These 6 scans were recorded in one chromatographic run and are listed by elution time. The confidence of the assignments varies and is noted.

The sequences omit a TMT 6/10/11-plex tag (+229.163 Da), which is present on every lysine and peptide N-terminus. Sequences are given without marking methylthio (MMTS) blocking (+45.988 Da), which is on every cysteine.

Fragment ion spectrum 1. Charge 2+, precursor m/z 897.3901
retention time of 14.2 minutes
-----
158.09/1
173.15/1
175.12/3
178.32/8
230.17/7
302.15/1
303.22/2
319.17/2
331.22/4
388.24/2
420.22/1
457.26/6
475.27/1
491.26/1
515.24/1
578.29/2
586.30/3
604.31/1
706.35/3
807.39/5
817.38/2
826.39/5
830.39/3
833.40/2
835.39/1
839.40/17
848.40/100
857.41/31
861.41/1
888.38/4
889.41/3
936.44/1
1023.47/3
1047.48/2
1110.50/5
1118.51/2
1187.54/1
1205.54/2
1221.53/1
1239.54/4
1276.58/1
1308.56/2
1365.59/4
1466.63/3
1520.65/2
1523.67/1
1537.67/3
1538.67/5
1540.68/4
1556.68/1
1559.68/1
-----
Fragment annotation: [(175.12, "y1+"), (319.17, "y3+"), (420.22, "y4+"), (491.26, "y5+"), (578.29, "y6+"), (706.35, "y8+"), (807.39, "y9+"), (936.44, "y10+"), (1023.47, "y11+"), (331.22, "b1+"), (388.24, "b2+"), (475.27, "b3+"), (604.31, "b4+"), (158.09, "y1-NH3+"), (302.15, "y3-NH3+"), (1221.53, "y13-H3PO4+"), (1308.56, "y14-H3PO4+"), (1365.59, "y15-H3PO4+"), (457.26, "b3-H2O+"), (586.30, "b4-H2O+"), (889.41, "b7-H3PO4+"), (1047.48, "b9-H3PO4+"), (1118.51, "b10-H3PO4+"), (1205.54, "b11-H3PO4+"), (1276.58, "b12-H3PO4+"), (303.22, "a1+"), (848.40, "precursor-H3PO4++"), (888.38, "precursor-H2O++"), (230.17, "intact tag")]
Sequence: TGSES(+79.97)SQ(+0.98)TGASATSGR, probability 0.90
PTMs: phosphorylation on S5 and deamidation on Q7
Formula: C63[13C]4H114N20[15N]O34P

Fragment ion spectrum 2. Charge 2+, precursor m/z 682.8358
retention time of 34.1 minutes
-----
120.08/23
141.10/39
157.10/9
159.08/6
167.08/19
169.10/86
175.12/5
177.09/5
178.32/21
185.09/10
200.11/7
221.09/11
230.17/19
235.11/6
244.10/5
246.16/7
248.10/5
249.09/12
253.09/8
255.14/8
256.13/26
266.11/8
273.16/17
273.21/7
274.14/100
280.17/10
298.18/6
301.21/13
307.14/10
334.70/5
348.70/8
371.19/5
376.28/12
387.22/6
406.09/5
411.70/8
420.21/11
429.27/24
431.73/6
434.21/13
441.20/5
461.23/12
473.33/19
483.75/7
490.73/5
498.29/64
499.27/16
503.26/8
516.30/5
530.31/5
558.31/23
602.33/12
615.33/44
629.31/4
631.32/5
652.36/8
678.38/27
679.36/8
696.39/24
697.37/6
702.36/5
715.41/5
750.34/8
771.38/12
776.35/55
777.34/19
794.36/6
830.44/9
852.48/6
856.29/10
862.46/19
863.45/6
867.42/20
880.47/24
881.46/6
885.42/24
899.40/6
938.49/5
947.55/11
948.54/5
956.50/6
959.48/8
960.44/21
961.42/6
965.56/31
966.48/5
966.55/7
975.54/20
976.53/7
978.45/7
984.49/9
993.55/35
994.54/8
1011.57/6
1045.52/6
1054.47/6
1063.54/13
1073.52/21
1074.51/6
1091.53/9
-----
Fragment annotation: [(177.09, "y2+"), (274.14, "y3+"), (387.22, "y4+"), (301.21, "b1+"), (429.27, "b2+"), (794.36, "b5+"), (978.45, "b7+"), (1091.53, "b8+"), (159.08, "y2-H2O+"), (256.13, "y3-H2O+"), (966.48, "y10-H3PO4+"), (498.29, "b3-H3PO4+"), (696.39, "b5-H3PO4+"), (776.35, "b5-H2O+"), (777.34, "b5-NH3+"), (880.47, "b7-H3PO4+"), (960.44, "b7-H2O+"), (961.42, "b7-NH3+"), (993.55, "b8-H3PO4+"), (1073.52, "b8-H2O+"), (1074.51, "b8-NH3+"), (273.21, "a1+"), (1063.54, "a8+"), (280.17, "internal PSL-H2O"), (298.18, "internal PSL"), (230.17, "intact tag")]
Sequence: AQS(+79.97)PTPSLPAS, probability 0.70 / AQSPT(+79.97)PSLPAS, probability 0.25
Positional isomers that this scan does not fully resolve.

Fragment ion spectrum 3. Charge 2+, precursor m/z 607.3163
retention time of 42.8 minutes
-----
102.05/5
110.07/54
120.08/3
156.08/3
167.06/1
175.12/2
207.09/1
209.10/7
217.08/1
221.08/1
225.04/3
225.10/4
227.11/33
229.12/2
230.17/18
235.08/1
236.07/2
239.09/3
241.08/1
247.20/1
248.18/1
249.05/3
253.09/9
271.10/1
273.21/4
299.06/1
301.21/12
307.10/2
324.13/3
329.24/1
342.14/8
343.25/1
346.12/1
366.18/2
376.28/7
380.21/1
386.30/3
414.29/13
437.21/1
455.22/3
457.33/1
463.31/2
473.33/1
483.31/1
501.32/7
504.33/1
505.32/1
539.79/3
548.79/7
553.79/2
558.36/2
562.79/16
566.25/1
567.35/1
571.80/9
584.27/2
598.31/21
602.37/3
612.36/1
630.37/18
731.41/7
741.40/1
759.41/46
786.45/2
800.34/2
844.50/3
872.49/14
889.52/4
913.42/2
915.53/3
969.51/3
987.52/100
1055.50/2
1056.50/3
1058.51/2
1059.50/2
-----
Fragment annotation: [(227.11, "y2+"), (342.14, "y3+"), (455.22, "y4+"), (584.27, "y5+"), (800.34, "y7+"), (913.42, "y8+"), (301.21, "b1+"), (414.29, "b2+"), (501.32, "b3+"), (630.37, "b4+"), (759.41, "b5+"), (872.49, "b6+"), (987.52, "b7+"), (562.79, "b8++"), (209.10, "y2-H2O+"), (324.13, "y3-H2O+"), (437.21, "y4-H2O+"), (566.25, "y5-H2O+"), (483.31, "b3-H2O+"), (612.36, "b4-H2O+"), (741.40, "b5-H2O+"), (969.51, "b7-H2O+"), (553.79, "b8-H2O++"), (273.21, "a1+"), (386.30, "a2+"), (473.33, "a3+"), (602.37, "a4+"), (731.41, "a5+"), (844.50, "a6+"), (598.31, "precursor-H2O++"), (217.08, "internal SE"), (225.10, "internal DH-CO"), (229.12, "internal LD"), (253.09, "internal DH"), (346.12, "internal SEE"), (366.18, "internal LDH"), (102.05, "immonium E"), (110.07, "immonium H"), (230.17, "intact tag")]
Sequence: AISEELDHA, probability 0.99
PTMs: only the fixed ones
Formula: C49[13C]4H85N12[15N]O19

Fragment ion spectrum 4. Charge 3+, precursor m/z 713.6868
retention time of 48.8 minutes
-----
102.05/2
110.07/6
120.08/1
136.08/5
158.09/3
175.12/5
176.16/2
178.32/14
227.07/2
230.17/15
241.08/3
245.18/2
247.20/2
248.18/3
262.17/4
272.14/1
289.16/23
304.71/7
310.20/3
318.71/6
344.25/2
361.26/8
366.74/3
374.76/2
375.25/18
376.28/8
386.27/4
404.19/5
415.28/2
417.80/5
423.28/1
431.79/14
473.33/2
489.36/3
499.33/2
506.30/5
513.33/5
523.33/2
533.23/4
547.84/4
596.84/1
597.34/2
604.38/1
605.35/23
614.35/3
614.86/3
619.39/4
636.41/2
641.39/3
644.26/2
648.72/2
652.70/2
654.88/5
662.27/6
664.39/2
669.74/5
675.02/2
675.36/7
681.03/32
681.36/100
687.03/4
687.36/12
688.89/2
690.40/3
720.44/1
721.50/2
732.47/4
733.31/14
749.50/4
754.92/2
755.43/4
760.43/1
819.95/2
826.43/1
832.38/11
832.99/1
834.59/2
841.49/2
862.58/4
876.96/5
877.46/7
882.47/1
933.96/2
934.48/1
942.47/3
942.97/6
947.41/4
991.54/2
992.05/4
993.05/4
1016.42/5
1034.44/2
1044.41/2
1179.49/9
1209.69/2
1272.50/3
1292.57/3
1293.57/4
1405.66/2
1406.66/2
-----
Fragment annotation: [(175.12, "y1+"), (289.16, "y3+"), (404.19, "y4+"), (533.23, "y5+"), (662.27, "y6+"), (733.31, "y7+"), (832.38, "y8+"), (947.41, "y9+"), (386.27, "b1+"), (523.33, "b2+"), (262.17, "b2++"), (636.41, "b3+"), (318.71, "b3++"), (749.50, "b4+"), (375.25, "b4++"), (862.58, "b5+"), (431.79, "b5++"), (513.33, "b6++"), (158.09, "y1-NH3+"), (272.14, "y3-NH3+"), (644.26, "y6-H2O+"), (1016.42, "y10-H3PO4+"), (1179.49, "y11-H3PO4+"), (1292.57, "y12-H3PO4+"), (1405.66, "y13-H3PO4+"), (506.30, "b2-NH3+"), (619.39, "b3-NH3+"), (310.20, "b3-NH3++"), (732.47, "b4-NH3+"), (366.74, "b4-NH3++"), (423.28, "b5-NH3++"), (547.84, "b7-H3PO4++"), (1209.69, "b8-H3PO4+"), (605.35, "b8-H3PO4++"), (654.88, "b9-H3PO4++"), (690.40, "b10-H3PO4++"), (754.92, "b11-H3PO4++"), (876.96, "b13-H3PO4++"), (721.50, "a4+"), (834.59, "a5+"), (681.03, "precursor-H3PO4+++"), (102.05, "immonium E"), (110.07, "immonium H"), (136.08, "immonium Y"), (230.17, "intact tag"), (877.46, "b13-H3PO4++ M+1"), (1293.57, "y12-H3PO4+ M+1"), (1406.66, "y13-H3PO4+ M+1")]
Sequence: RHILIYS(+79.97)DVAQ(+0.98)EDGGR, probability 0.90
PTMs: phosphorylation on S7 and deamidation on Q11
Formula: C86[13C]4H145N25[15N]O32P

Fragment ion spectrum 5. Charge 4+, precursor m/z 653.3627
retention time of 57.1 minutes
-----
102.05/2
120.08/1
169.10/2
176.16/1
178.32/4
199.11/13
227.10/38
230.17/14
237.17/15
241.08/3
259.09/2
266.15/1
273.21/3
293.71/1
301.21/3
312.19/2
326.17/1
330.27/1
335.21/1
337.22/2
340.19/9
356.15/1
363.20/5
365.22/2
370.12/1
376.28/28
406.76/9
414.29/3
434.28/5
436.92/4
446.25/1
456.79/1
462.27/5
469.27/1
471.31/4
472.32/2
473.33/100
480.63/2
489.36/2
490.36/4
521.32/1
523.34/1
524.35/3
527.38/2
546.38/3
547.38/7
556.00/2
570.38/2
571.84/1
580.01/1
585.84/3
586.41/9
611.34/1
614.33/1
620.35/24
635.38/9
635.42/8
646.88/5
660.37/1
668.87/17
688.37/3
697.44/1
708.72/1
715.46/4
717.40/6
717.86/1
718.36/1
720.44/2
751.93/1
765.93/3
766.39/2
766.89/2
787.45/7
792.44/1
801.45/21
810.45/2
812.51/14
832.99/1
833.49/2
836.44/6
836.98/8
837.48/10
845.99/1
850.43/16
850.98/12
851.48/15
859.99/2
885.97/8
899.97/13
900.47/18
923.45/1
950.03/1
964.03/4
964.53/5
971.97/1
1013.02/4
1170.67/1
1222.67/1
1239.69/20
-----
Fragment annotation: [(376.28, "y1+"), (473.33, "y2+"), (237.17, "y2++"), (586.41, "y3+"), (293.71, "y3++"), (715.46, "y4+"), (812.51, "y5+"), (406.76, "y5++"), (301.21, "b1+"), (414.29, "b2+"), (527.38, "b3+"), (456.79, "b6++"), (521.32, "b7++"), (1170.67, "b8+"), (585.84, "b8++"), (717.86, "b10++"), (766.39, "b11++"), (850.43, "b13++"), (899.97, "b14++"), (1013.02, "b16++"), (697.44, "y4-H2O+"), (1239.69, "b9-H3PO4+"), (620.35, "b9-H3PO4++"), (668.87, "b10-H3PO4++"), (717.40, "b11-H3PO4++"), (765.93, "b12-H3PO4++"), (801.45, "b13-H3PO4++"), (850.98, "b14-H3PO4++"), (964.03, "b16-H3PO4++"), (273.21, "a1+"), (169.10, "internal PA"), (199.11, "internal PE-CO"), (227.10, "internal PE"), (241.08, "internal EE-H2O"), (259.09, "internal EE"), (266.15, "internal PPA"), (326.17, "internal VPE"), (340.19, "internal PEI"), (363.20, "internal PPPA"), (365.22, "internal PPAV"), (462.27, "internal PPPAV"), (102.05, "immonium E"), (230.17, "intact tag"), (718.36, "b10++ M+1"), (766.89, "b11++ M+1"), (851.48, "b14-H3PO4++ M+1"), (900.47, "b14++ M+1"), (964.53, "b16-H3PO4++ M+1")]
Sequence: AIITQREES(+79.97)PPPAVPEIPK, probability 0.99
PTMs: phosphorylation on S9
Formula: C109[13C]8H195N26[15N]2O36P

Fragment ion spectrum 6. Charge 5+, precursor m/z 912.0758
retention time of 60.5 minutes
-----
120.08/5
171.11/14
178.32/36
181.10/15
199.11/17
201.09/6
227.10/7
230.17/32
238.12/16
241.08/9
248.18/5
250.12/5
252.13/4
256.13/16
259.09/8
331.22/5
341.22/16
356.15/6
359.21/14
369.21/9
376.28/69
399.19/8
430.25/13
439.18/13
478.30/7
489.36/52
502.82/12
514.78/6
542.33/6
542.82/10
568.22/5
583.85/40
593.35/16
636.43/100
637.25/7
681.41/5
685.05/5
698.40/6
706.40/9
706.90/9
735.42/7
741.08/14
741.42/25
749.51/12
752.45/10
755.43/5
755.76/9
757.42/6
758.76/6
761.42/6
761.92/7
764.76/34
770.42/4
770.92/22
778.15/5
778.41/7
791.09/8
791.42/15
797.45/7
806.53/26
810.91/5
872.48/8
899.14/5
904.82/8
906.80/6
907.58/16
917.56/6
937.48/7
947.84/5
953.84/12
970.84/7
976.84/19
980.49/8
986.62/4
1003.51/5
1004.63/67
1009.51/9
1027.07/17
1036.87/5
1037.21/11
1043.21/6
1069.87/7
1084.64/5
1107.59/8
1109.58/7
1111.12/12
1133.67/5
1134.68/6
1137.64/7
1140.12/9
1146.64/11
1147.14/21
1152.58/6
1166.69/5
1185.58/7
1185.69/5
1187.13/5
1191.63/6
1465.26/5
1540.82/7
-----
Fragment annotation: [(376.28, "y1+"), (489.36, "y2+"), (636.43, "y3+"), (749.51, "y4+"), (806.53, "y5+"), (907.58, "y6+"), (1004.63, "y7+"), (502.82, "y7++"), (1133.67, "y8+"), (359.21, "b1+"), (430.25, "b2+"), (478.30, "b5++"), (542.33, "b6++"), (791.09, "b15+++"), (986.62, "y7-H2O+"), (757.42, "y12-H2O++"), (1166.69, "b7-H3PO4+"), (583.85, "b7-H3PO4++"), (761.42, "b10-H3PO4++"), (331.22, "a1+"), (238.12, "internal PTG-H2O"), (256.13, "internal PTG"), (356.15, "internal PEE"), (369.21, "internal PTGI"), (399.19, "internal PTAE"), (439.18, "internal PPED"), (681.41, "internal EPPK"), (752.45, "internal PPKEA"), (120.08, "immonium F"), (230.17, "intact tag"), (761.92, "b10-H3PO4++ M+1"), (791.42, "b15+++ M+1"), (1134.68, "y8+ M+1")]
Sequence: EAPAKQT(+79.97)PEEPPKEAPPEDQSPTAEEPTGIFLK isolated at M+1, probability 0.75 / EAPAKQT(+79.97)PEEPPKEAPPEDQ(+0.98)SPTAEEPTGIFLK, probability 0.10
A deamidated peptide is hard to tell from a heavier isotope of the unmodified one.

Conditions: The sample was sourced from Mus musculus. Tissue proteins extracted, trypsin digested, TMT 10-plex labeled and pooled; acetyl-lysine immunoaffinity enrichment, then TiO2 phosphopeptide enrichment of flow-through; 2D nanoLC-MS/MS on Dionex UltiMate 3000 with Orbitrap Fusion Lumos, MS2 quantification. Recorded for this sample: strain: C57BL/6J; material: quadriceps muscle; extract: TiO2 phosphopeptide enrichment (acetyl-lysine flow-through); sex: female; mixed groups: young, aged, aged + Corylin, pooled reference. The proteins had been digested by trypsin. The instrument in this experiment was Orbitrap Fusion Lumos.